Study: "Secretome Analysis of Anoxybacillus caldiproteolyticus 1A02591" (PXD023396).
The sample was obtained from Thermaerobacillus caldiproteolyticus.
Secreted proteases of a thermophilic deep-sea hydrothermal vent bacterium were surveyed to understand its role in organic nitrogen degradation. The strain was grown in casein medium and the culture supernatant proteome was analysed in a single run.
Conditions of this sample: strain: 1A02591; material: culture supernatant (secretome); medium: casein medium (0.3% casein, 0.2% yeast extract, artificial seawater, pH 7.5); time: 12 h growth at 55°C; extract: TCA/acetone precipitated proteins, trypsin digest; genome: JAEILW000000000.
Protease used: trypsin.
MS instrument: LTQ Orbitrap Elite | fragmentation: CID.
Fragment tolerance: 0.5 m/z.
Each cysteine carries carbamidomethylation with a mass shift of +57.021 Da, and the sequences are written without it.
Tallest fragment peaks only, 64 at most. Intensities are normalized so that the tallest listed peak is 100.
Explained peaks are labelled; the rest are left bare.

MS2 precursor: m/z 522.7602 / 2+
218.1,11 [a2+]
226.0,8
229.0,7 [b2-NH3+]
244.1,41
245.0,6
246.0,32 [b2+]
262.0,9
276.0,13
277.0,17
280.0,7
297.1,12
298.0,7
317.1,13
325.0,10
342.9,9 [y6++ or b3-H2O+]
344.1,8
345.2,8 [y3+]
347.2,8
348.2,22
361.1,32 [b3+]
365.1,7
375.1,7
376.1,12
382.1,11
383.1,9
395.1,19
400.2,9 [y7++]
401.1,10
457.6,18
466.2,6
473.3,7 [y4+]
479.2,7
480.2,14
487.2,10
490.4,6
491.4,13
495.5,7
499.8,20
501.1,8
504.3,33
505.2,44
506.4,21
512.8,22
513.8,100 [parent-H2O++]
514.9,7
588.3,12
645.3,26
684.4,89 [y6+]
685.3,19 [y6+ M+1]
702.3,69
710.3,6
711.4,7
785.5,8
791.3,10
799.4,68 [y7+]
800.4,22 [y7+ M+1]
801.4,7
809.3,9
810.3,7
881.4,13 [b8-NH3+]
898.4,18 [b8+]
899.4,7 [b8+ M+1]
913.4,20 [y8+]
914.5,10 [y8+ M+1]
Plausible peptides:
  MNDPNQVVK: near certain, 99%
Elemental formula: C43H73N13O15S
Precursor mass error: -1.1 ppm
Explained intensity: 42%
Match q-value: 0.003
Protein: phosphoenolpyruvate--glycerone phosphotransferase (HNR31_002858, A0A7V9Z8K9)
Termini: one end was not made by the enzyme
Stretches of unproven order: P4-N5